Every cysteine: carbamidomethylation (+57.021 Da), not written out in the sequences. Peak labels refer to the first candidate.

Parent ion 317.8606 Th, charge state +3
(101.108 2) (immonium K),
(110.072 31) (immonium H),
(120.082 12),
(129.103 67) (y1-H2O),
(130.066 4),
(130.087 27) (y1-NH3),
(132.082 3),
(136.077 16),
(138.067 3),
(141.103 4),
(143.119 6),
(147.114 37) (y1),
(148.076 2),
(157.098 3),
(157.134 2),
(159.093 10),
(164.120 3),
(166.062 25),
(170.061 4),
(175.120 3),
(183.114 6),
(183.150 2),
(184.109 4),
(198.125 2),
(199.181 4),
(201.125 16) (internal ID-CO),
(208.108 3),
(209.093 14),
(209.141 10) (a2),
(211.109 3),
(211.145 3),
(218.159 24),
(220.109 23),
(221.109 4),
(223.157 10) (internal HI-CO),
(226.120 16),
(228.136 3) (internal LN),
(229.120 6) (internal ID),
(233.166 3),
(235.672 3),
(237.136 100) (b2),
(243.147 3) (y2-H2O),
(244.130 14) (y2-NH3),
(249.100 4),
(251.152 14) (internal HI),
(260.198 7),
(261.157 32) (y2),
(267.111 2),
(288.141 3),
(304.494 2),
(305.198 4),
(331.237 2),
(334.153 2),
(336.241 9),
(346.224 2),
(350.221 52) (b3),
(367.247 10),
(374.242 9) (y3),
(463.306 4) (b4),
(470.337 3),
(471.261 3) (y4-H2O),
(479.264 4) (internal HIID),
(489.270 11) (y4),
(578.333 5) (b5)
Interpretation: VHIIDLNK - confident
Formula: C43H74N12O12
Mass error: +5.3 ppm
Share of listed intensity explained: 64%
Cleavages seen: 6 of 7
Protein's organism: Candida albicans
Neutral mass: 950.560 Da

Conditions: Sample source (organism): Candida albicans. Recorded for this sample: material: isolated mitochondria; extract: FASP trypsin digest. Digestion: trypsin. The spectra come from LTQ Orbitrap Elite, and fragmentation was by HCD.